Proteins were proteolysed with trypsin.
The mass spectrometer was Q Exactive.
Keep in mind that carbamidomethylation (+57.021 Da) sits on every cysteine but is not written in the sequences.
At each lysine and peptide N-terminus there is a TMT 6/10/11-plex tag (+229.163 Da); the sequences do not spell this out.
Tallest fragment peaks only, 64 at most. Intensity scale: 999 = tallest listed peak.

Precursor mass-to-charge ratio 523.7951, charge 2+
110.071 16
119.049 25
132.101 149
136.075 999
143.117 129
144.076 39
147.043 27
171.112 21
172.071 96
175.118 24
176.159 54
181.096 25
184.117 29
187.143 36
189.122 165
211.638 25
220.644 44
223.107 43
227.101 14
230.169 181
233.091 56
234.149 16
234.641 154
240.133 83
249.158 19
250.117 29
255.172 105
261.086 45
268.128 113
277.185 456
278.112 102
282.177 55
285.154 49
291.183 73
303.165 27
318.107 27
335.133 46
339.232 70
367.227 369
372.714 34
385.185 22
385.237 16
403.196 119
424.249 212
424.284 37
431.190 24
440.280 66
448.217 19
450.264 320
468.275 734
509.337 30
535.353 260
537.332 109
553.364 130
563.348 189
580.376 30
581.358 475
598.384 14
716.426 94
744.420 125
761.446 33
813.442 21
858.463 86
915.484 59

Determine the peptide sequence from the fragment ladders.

With m/z 523.7951 and charge 2+, the precursor has a neutral mass of 1045.576 Da.

The y series is read from the C-terminus and starts from water plus a proton (19.018):
y1 132.101: +113.083 = L/I
y2 189.122: +57.021 = G
y3 303.165: +114.043 = N
From the end of the y ladder to the whole peptide (MH+): 743.42 = an unassigned stretch

Here is the b series, read from the N-terminus and starting from a proton (1.007):
b1 367.227: +366.220 = H with the terminal +229.16
b2 468.275: +101.048 = T
b3 581.358: +113.083 = L/I
b4 744.420: +163.062 = Y
b5 858.463: +114.043 = N
b6 915.484: +57.021 = G
MH+ - H2O - last b ion: 113.09 = L/I

Matched peptide: HTIYNGL. Calculated mass: 1045.576 Da. Caveat: nothing in these steps tells L from I.

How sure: 99%
Explained peaks: {"imm. H": 110.071, "y_1": 132.101, "imm. Y": 136.075, "int NG-CO": 144.076, "y_2-H2O": 171.112, "int NG": 172.071, "y_2": 189.122, "whole tag": 230.169, "int YN-CO": 250.117, "int YN": 278.112, "y_3-H2O": 285.154, "y_3": 303.165, "int YNG": 335.133, "a_1": 339.232, "b_1": 367.227, "b_4^2+": 372.714, "a_2": 440.280, "y_4-H2O": 448.217, "b_2-H2O": 450.264, "b_2": 468.275, "a_3": 553.364, "b_3-H2O": 563.348, "b_3": 581.358, "a_4": 716.426, "b_4": 744.420, "b_5": 858.463, "b_6": 915.484}